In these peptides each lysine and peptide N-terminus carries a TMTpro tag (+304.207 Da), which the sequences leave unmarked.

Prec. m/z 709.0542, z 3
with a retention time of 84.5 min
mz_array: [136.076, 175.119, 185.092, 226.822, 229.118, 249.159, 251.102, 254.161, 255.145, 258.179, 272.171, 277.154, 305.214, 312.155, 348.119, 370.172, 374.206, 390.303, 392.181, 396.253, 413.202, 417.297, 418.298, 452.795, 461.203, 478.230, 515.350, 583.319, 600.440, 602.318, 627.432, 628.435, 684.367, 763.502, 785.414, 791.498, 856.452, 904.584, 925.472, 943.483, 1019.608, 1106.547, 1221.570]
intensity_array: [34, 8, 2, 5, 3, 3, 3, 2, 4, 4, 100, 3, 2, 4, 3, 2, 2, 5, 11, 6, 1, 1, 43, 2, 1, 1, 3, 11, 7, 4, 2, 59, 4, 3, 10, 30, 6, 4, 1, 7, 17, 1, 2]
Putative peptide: LPIYLDYSATTPVDPR
Certainty: 0.99
Formula: C92[13C]7H154N20[15N]2O29
Calculated mass: 2124.1428 Da
Intensity explained: 94%
Interpreted peaks: 136.076 = Y immonium, 175.119 = y1, 229.118 = internal-LD, 249.159 = internal-IY-CO, 251.102 = internal-YS, 254.161 = y2-H2O, 255.145 = y2-NH3, 272.171 = y2, 277.154 = internal-IY, 305.214 = whole tag, 312.155 = internal-PVD, 370.172 = y3-NH3, 374.206 = internal-PIY, 390.303 = a1, 392.181 = internal-YLD, 413.202 = internal-TPVD, 418.298 = b1, 515.350 = b2, 583.319 = y5, 600.440 = a3, 602.318 = internal-PIYLD, 628.435 = b3, 684.367 = y6, 763.502 = a4, 785.414 = y7, 791.498 = b4, 856.452 = y8, 904.584 = b5, 925.472 = y9-H2O, 943.483 = y9, 1019.608 = b6, 1106.547 = y10, 1221.570 = y11

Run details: The peptides result from digestion with trypsin. The instrument was Orbitrap Fusion Lumos.